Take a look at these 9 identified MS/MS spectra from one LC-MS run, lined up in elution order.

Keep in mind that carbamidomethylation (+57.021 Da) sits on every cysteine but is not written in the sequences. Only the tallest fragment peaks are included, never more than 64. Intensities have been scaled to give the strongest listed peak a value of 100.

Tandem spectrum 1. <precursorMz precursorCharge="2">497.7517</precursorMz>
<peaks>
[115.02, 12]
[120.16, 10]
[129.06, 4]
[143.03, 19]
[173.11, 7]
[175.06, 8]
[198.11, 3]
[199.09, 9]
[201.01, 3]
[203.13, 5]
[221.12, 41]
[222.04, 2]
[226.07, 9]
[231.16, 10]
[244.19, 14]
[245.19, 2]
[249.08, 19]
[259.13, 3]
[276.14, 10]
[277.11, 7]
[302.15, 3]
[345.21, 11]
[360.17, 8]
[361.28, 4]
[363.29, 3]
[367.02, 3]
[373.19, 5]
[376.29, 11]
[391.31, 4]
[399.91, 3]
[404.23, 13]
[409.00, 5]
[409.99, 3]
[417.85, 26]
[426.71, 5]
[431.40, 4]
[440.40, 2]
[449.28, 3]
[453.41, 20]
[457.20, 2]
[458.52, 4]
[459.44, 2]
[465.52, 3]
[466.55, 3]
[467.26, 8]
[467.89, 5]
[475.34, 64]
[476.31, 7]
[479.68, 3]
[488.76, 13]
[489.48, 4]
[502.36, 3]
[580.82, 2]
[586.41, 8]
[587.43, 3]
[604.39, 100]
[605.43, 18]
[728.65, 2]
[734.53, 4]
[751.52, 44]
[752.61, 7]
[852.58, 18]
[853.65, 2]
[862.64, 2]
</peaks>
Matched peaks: 175.06 -> y1, 276.14 -> y2, 404.23 -> y3, 475.34 -> y4, 604.39 -> y5, 751.52 -> y6, 376.29 -> y6++, 852.58 -> y7, 143.03 -> b2, 244.19 -> b3, 391.31 -> b4, 259.13 -> y2-NH3, 586.41 -> y5-H2O, 417.85 -> y7-H2O++, 453.41 -> y8-H2O++, 226.07 -> b3-H2O, 373.19 -> b4-H2O, 502.36 -> b5-H2O, 115.02 -> a2, 363.29 -> a4, 488.76 -> parent-H2O++, 120.16 -> imm. F, 476.31 -> y4 M+1, 605.43 -> y5 M+1, 752.61 -> y6 M+1, 853.65 -> y7 M+1
Possible peptides:
1) AATFEAQTR (0.99)
Mods: none
Formula: C42H67N13O15
Observed mass: 993.489 Da

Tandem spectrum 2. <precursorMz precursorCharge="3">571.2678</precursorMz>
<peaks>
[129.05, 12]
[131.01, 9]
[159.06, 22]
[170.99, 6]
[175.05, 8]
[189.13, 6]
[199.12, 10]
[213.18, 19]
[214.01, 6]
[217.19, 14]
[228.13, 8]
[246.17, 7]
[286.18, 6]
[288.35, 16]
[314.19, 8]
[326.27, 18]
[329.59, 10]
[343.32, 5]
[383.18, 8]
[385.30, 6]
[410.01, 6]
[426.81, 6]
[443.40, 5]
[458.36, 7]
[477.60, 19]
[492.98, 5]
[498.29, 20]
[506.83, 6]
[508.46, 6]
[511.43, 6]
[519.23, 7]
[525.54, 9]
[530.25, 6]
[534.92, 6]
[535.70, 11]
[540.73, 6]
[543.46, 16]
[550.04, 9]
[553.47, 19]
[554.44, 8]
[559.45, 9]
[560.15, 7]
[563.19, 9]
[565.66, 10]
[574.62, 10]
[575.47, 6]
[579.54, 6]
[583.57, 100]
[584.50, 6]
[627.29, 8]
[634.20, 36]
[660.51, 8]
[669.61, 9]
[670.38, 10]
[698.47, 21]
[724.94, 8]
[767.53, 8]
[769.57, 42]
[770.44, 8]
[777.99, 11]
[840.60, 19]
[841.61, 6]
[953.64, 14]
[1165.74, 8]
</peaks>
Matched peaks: 175.05 -> y1, 383.18 -> y3, 498.29 -> y4, 627.29 -> y5, 698.47 -> y6, 385.30 -> y7++, 840.60 -> y8, 953.64 -> y9, 477.60 -> y9++, 1165.74 -> y11, 583.57 -> y11++, 634.20 -> y12++, 669.61 -> y13++, 159.06 -> b2, 543.46 -> b12++, 574.62 -> y11-H2O++, 660.51 -> y13-H2O++, 228.13 -> b3-H2O or y2-H2O, 769.57 -> y7 or b16++, 565.66 -> parent-H2O+++, 841.61 -> y8 M+1
Possible peptides:
1) ASSEATPDLAAAEDHAR (0.99)
Mods: none
Formula: C69H110N22O29
Observed mass: 1710.782 Da

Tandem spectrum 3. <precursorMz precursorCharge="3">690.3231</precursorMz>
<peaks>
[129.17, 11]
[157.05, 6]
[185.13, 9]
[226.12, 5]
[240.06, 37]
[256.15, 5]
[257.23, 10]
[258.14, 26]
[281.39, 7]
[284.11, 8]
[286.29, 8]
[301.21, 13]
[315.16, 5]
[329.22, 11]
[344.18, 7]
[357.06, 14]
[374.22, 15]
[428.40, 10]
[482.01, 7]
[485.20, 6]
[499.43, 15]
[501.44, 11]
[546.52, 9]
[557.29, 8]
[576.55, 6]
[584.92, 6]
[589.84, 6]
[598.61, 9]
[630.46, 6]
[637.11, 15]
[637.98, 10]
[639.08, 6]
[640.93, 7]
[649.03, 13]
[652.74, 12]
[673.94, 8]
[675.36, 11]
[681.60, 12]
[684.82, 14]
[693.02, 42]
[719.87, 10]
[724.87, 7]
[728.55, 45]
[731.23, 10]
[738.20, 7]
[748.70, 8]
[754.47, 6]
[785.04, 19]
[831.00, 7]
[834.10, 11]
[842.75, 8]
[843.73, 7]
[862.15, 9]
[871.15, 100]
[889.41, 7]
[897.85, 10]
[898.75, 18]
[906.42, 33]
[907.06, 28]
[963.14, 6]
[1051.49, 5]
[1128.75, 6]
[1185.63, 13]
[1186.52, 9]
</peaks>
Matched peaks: 374.22 -> y3, 546.52 -> y5, 1185.63 -> y11, 693.02 -> y13++, 728.55 -> y14++, 785.04 -> y15++, 842.75 -> y16++, 871.15 -> y17++, 906.42 -> y18++, 963.14 -> y19++, 258.14 -> b3, 329.22 -> b4, 501.44 -> b6, 129.17 -> y1-H2O, 257.23 -> y2-H2O, 240.06 -> b3-H2O, 301.21 -> a4, 862.15 -> y17-H2O++ or y8, 1186.52 -> y11 M+1
Possible peptides:
1) GSLAGDLAAQGEHNSDGDVQK (0.99)
Mods: none
Formula: C83H133N27O35
Source protein: Fructose-1,6-bisphosphatase class 1 (fbp, A9W1C8)
Observed mass: 2067.947 Da

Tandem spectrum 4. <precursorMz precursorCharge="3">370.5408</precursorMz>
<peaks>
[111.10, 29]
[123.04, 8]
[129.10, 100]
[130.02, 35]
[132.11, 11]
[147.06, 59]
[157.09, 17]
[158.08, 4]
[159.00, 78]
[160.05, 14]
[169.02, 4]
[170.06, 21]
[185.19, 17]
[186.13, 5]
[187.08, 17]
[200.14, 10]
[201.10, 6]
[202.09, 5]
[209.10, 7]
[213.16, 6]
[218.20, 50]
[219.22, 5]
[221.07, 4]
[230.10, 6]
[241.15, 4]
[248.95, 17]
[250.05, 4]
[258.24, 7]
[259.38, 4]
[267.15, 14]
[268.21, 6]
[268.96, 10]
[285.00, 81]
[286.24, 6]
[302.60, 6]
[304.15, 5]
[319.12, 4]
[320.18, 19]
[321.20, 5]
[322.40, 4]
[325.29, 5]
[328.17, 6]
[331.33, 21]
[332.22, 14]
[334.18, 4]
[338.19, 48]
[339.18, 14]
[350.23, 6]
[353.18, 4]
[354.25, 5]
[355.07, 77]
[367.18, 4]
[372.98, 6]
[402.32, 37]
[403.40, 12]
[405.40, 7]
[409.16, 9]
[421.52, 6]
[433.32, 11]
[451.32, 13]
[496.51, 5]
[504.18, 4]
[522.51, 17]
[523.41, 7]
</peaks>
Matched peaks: 147.06 -> y1, 218.20 -> y2, 331.33 -> y3, 402.32 -> y4, 267.15 -> b2, 338.19 -> b3, 451.32 -> b4, 355.07 -> b6++, 200.14 -> y2-H2O, 320.18 -> b3-H2O, 433.32 -> b4-H2O, 159.00 -> imm. W, 403.40 -> y4 M+1
Possible peptides:
1) EHALAWAIAK (0.99)
Mods: none
Formula: C52H80N14O13
Source protein: Phosphoribosylamine--glycine ligase (purD, A0AAX3WDQ7)
Observed mass: 1108.601 Da

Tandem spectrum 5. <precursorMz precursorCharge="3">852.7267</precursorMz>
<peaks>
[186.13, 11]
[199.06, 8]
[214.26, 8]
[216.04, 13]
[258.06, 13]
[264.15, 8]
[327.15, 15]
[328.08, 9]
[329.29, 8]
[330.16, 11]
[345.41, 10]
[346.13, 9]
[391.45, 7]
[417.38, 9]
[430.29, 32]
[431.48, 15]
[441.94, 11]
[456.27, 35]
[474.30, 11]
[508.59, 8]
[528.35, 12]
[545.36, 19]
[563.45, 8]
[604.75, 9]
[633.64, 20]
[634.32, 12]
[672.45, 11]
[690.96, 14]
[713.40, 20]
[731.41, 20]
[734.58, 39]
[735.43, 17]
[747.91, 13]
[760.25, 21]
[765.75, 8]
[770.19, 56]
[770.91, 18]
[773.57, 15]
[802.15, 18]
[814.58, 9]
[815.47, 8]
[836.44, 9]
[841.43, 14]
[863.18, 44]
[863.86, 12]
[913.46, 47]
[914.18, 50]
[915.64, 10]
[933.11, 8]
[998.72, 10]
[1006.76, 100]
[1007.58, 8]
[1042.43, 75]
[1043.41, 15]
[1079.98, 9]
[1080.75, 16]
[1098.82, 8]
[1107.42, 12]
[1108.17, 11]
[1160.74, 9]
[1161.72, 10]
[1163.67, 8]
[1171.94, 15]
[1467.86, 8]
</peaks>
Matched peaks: 430.29 -> y4, 672.45 -> y6, 773.57 -> y7, 1080.75 -> y10, 633.64 -> y12++, 690.96 -> y13++, 1467.86 -> y14, 734.58 -> y14++, 770.19 -> y15++, 863.18 -> y16++, 913.46 -> y17++, 1006.76 -> y18++, 1042.43 -> y19++, 345.41 -> b4, 474.30 -> b5, 545.36 -> b6, 731.41 -> b7, 456.27 -> b5-H2O, 713.40 -> b7-H2O, 802.15 -> b16-H2O++, 216.04 -> y4++ or b3
Possible peptides:
1) AGSEEAWTWASDGKGSYTLEPASR (0.99)
Mods: none
Formula: C111H162N30O40
Source protein: Chaperone protein HtpG (htpG, A9W1H7)
Observed mass: 2555.158 Da

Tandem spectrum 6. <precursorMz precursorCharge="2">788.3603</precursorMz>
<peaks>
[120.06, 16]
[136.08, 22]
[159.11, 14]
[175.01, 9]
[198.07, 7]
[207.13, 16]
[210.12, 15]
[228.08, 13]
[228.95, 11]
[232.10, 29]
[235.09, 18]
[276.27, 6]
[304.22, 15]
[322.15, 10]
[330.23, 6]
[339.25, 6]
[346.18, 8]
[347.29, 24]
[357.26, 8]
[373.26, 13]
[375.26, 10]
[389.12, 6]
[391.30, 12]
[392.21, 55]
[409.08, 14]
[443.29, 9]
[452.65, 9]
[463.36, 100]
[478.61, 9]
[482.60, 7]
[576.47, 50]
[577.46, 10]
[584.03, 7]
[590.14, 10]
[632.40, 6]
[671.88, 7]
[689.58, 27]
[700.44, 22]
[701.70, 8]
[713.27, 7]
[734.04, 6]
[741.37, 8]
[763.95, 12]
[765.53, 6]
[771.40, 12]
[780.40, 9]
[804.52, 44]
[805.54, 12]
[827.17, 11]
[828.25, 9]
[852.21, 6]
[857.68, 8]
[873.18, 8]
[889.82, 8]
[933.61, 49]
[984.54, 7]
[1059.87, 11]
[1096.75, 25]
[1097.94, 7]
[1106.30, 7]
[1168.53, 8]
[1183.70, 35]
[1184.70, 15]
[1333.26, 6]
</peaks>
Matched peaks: 392.21 -> y3, 463.36 -> y4, 576.47 -> y5, 689.58 -> y6, 804.52 -> y7, 933.61 -> y8, 1096.75 -> y9, 1183.70 -> y10, 159.11 -> b2, 1184.70 -> b11, 700.44 -> y12-H2O++, 375.26 -> y3-NH3 or b4-H2O, 136.08 -> imm. Y, 577.46 -> y5 M+1, 805.54 -> y7 M+1, 1097.94 -> y9 M+1
Possible peptides:
1) ASSFSYEDLLACGR (0.99)
Mods: only the fixed ones
Formula: C67H102N18O24S
Source protein: 3-hydroxydecanoyl-[acyl-carrier-protein] dehydratase (fabA, A0A1S1P7Z1)
Observed mass: 1574.706 Da

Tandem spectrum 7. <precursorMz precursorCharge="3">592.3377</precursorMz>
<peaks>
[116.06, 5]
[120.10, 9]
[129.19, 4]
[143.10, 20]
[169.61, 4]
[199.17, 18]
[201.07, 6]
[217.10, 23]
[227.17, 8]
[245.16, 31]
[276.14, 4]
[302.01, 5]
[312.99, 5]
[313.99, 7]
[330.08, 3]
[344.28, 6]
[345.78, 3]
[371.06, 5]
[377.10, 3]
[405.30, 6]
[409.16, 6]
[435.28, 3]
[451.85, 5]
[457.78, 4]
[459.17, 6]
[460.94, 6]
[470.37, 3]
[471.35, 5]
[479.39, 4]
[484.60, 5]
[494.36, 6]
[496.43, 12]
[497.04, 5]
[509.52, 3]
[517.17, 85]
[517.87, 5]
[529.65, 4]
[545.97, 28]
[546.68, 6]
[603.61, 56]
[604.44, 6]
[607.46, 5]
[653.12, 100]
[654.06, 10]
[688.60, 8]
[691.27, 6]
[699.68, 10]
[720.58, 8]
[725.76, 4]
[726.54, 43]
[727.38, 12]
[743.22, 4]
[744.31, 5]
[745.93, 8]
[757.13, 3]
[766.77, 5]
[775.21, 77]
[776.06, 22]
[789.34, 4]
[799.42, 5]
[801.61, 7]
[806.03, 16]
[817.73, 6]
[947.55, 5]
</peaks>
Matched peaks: 460.94 -> y8++, 496.43 -> y9++, 545.97 -> y10++, 603.61 -> y11++, 653.12 -> y12++, 726.54 -> y13++, 775.21 -> y14++, 517.17 -> y14+++, 227.17 -> b2, 471.35 -> b4, 199.17 -> a2, 120.10 -> imm. F
Possible peptides:
1) LLPFVDVAGGVYRVNR (0.99)
Mods: none
Formula: C82H131N23O21
Observed mass: 1773.991 Da

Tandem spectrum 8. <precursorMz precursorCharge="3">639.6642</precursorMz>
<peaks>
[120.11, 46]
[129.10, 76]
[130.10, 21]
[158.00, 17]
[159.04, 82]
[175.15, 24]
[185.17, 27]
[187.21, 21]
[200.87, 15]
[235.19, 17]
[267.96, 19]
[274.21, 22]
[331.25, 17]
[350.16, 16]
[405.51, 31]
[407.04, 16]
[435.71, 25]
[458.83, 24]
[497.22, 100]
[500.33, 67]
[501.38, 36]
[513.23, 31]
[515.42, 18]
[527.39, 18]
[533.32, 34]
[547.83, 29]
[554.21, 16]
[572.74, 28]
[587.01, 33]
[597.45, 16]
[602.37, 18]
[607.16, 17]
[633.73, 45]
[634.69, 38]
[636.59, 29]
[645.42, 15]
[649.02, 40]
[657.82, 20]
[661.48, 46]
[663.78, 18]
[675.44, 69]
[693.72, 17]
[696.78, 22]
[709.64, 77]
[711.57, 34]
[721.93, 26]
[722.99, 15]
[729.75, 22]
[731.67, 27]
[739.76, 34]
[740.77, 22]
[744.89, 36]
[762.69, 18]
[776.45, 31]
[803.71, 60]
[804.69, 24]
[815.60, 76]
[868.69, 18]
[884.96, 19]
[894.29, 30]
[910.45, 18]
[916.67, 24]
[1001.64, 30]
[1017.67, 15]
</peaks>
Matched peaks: 175.15 -> y1, 675.44 -> y5, 803.71 -> y6, 916.67 -> y7, 458.83 -> y7++, 709.64 -> y11++, 500.33 -> b4, 597.45 -> b5, 815.60 -> b7, 1001.64 -> b8, 657.82 -> b11++, 721.93 -> b12++, 120.11 -> imm. F, 159.04 -> imm. W, 804.69 -> y6 M+1
Possible peptides:
1) RVEDPFAWLKAENWR (0.99)
Mods: none
Formula: C89H129N25O23
Observed mass: 1915.971 Da

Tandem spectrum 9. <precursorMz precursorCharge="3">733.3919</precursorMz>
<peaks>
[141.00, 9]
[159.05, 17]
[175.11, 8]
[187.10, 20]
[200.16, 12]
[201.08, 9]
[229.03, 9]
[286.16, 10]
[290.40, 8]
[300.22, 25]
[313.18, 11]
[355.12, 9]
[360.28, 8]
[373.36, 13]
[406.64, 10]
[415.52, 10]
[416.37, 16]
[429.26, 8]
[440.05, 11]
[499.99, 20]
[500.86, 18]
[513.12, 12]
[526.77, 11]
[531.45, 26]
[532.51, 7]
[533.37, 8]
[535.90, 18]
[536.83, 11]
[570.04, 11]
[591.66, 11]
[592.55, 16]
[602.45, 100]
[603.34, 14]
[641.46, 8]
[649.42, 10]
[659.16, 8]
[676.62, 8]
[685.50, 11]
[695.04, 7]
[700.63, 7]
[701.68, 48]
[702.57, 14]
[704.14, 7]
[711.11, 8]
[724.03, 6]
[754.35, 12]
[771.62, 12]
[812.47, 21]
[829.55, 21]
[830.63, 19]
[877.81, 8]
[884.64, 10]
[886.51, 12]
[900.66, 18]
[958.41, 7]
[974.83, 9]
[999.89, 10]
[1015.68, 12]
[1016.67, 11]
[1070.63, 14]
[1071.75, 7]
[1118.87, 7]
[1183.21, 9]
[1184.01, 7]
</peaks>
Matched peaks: 175.11 -> y1, 416.37 -> y3, 531.45 -> y4, 602.45 -> y5, 701.68 -> y6, 829.55 -> y7, 415.52 -> y7++, 900.66 -> y8, 1015.68 -> y9, 300.22 -> b2, 771.62 -> b6, 884.64 -> b7, 1070.63 -> b9, 535.90 -> b9++, 592.55 -> b10++, 685.50 -> b12++, 676.62 -> b12-H2O++, 532.51 -> y4 M+1, 603.34 -> y5 M+1, 702.57 -> y6 M+1, 1071.75 -> b9 M+1
Possible peptides:
1) LWVRDTLDALDAQVADLQR (0.99)
Mods: none
Formula: C96H156N28O31
Source protein: Argininosuccinate lyase (argH, A9W714)
Observed mass: 2197.154 Da

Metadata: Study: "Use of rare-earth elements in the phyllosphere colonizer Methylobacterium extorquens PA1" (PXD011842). Species sampled: Methylorubrum extorquens PA1. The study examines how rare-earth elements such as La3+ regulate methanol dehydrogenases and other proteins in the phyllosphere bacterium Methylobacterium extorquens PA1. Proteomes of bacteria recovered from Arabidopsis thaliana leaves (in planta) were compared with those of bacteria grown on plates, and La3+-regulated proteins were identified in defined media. Sample details: strain: PA1; material: bacterial cells. Digest: trypsin. Instrument used: Orbitrap Fusion. Fragmentation used: HCD. Expect fragment mass errors of up to 0.5 m/z.